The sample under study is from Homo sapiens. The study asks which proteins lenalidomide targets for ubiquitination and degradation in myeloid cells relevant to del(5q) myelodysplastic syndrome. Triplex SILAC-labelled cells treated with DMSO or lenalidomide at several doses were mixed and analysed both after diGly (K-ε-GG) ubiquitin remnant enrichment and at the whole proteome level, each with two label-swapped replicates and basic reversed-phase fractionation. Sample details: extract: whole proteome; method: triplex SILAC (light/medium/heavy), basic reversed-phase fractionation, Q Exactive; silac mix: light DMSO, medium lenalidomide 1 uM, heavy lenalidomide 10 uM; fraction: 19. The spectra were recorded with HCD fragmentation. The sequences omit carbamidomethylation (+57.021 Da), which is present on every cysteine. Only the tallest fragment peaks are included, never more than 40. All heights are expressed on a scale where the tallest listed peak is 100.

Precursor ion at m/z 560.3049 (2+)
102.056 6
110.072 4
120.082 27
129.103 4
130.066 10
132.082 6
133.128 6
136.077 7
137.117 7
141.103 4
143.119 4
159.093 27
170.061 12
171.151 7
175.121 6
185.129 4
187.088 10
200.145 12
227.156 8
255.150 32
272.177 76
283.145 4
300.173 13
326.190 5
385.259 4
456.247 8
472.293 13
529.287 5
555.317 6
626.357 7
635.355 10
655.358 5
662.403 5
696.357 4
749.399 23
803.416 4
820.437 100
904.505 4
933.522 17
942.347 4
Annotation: y1 at 175.121, y3 at 385.259, y4 at 472.293, y5 at 635.355, y6 at 749.399, y7 at 820.437, y8 at 933.522, b2 at 300.173, y2-NH3 at 255.150, y7-NH3 at 803.416, a2 at 272.177, IA internal at 185.129, immonium Y at 136.077, immonium W at 159.093
Peptide call: WIANYSLPR (99%)
Modifications: none; Chemical formula: C53H78N14O13; Matched intensity: 65%; Backbone bonds with an ion: 7 of 8; Order not shown by the fragments: L7-P8